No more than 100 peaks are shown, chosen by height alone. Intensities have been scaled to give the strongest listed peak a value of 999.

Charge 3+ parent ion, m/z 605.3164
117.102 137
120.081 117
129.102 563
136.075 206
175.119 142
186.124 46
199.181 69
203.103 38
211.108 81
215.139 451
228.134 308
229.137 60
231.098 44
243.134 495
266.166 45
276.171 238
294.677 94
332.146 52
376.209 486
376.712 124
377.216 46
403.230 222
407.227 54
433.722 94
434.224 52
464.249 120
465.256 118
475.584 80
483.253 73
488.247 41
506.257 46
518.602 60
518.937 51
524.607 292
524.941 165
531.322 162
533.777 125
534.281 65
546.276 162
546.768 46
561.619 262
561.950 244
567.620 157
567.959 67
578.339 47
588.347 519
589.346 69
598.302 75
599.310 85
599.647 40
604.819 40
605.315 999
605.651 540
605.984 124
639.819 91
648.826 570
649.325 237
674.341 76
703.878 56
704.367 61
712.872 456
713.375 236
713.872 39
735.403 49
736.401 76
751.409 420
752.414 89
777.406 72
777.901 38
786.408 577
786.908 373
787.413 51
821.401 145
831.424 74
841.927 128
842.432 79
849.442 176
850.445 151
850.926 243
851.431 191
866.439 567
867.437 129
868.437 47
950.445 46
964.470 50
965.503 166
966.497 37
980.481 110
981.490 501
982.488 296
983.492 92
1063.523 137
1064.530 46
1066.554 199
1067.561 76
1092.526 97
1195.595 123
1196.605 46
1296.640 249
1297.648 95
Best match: IEFKTETVDYGKVER - 99%
Elemental formula: C81H128N20O27
Calculated mass: 1812.9258 Da
From protein: DUF1573 domain-containing protein (Celly_0580, F0RAM2)
Residues: 27-41
Taxon: Cellulophaga lytica
Order not shown by the fragments: V13-E14
Fragment matches: 120.081 [Imm-F] | 136.075 [Imm-Y] | 175.119 [y(1)] | 186.124 [int. GK] | 203.103 [int. TE-CO] | 215.139 [a(2)] | 231.098 [int. TE] | 243.134 [b(2)] | 266.166 [y(4) 2+] | 276.171 [int. FK] | 294.677 [y(5) 2+] | 332.146 [int. TET] | 376.209 [y(6) 2+] | 376.712 [y(6) 2+ 13C] | 377.216 [int. FKT] | 403.230 [y(3)] | 433.722 [y(7) 2+] | 434.224 [y(7) 2+ 13C] | 475.584 [y(12) 3+] | 483.253 [y(8) 2+] | 506.257 [int. EFKT] | 524.607 [y(13) 3+] | 524.941 [y(13) 3+ 13C] | 531.322 [y(4)] | 533.777 [y(9) 2+] | 534.281 [y(9) 2+ 13C] | 567.620 [y(14) 3+] | 567.959 [y(14) 3+ 13C] | 588.347 [y(5)] | 589.346 [y(5) 13C] | 598.302 [y(10) 2+] | 599.310 [precursor-H2O 3+] | 599.647 [precursor-H2O 3+ 13C] | 605.315 [precursor 3+] | 605.651 [precursor 3+ 13C] | 605.984 [precursor 3+ 13C2] | 639.819 [y(11)-H2O 2+] | 648.826 [y(11) 2+] | 649.325 [y(11) 2+ 13C] | 712.872 [y(12) 2+] | 713.375 [y(12) 2+ 13C] | 713.872 [y(12) 2+ 13C2] | 751.409 [y(6)] | 752.414 [y(6) 13C] | 777.406 [y(13)-H2O 2+] | 777.901 [y(13)-H2O 2+ 13C] | 786.408 [y(13) 2+] | 786.908 [y(13) 2+ 13C] | 787.413 [y(13) 2+ 13C2] | 831.424 [b(7)-H2O] | 841.927 [y(14)-H2O 2+] | 842.432 [y(14)-H2O 2+ 13C] | 849.442 [b(7)] | 850.445 [b(7) 13C] | 850.926 [y(14) 2+] | 851.431 [y(14) 2+ 13C] | 866.439 [y(7)] | 867.437 [y(7) 13C] | 868.437 [y(7) 13C2] | 965.503 [y(8)] | 966.497 [y(8) 13C] | 1063.523 [b(9)] | 1064.530 [b(9) 13C] | 1066.554 [y(9)] | 1067.561 [y(9) 13C] | 1195.595 [y(10)] | 1196.605 [y(10) 13C] | 1296.640 [y(11)] | 1297.648 [y(11) 13C]
Looks chimeric with: VQMNSAIGPYK/2 at m/z 604.31, with 228.134 [b(2)] | 407.227 [y(3)] | 464.249 [y(4)] | 735.403 [y(7)] | 980.481 [y(9)]

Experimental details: Species listed for the study: Cellulophaga lytica and Pseudosulfitobacter pseudonitzschiae. Experimental condition: material: cells from agar colonies; medium: RMAR agar (1.2% agar). The proteins were cleaved with trypsin. MS/MS on Orbitrap Exploris 480, fragmentation by HCD.